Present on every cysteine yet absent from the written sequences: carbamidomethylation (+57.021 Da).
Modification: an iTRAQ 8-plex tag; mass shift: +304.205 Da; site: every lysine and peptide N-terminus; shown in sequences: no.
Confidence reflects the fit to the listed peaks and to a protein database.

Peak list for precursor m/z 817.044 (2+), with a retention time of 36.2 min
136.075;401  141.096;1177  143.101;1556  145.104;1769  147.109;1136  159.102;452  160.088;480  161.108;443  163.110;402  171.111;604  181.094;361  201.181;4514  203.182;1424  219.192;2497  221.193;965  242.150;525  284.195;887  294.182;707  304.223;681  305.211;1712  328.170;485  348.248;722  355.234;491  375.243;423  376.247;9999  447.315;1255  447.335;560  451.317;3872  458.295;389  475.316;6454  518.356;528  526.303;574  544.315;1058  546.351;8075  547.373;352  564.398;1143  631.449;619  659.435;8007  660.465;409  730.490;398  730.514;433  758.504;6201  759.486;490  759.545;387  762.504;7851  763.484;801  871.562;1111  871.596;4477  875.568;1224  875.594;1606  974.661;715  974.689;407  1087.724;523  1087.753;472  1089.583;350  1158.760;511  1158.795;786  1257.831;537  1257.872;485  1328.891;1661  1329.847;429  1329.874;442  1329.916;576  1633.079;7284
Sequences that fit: {"AVALVLPTLK": "99%"}
Modifications: only the fixed ones
Calculated monoisotopic mass: 1632.0799 Da
Share of listed intensity explained: 68%
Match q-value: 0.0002
Source protein: Glyceraldehyde-3-phosphate dehydrogenase (F8UX79)
Observed mass: 1632.073 Da
Peak identities: {"VA internal": 171.111, "VAL internal": 284.195, "whole tag": 305.211, "a1": 348.248, "b1": 376.247, "a2": 447.315, "y1": 451.317, "b2": 475.316, "a3": 518.356, "b3": 546.351, "y2-NH3": 547.373, "y2": 564.398, "b4": 659.435, "a5": 730.514, "b5": 758.504, "y4": 762.504, "b6": 871.596, "y5": 875.594, "y6": 974.661, "y7": 1087.753, "y8": 1158.760, "y9": 1257.831, "p": 1633.079}

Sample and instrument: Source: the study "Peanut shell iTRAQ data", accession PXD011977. Sample organism: Arachis hypogaea. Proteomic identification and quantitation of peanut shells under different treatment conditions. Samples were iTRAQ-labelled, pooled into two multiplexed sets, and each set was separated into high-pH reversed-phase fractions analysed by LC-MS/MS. The sample: run type: fraction series; material: shell; extract: high-pH reversed-phase peptide fraction; itraq channels: mixed treatment conditions. Digest: trypsin. Run on TripleTOF 5600.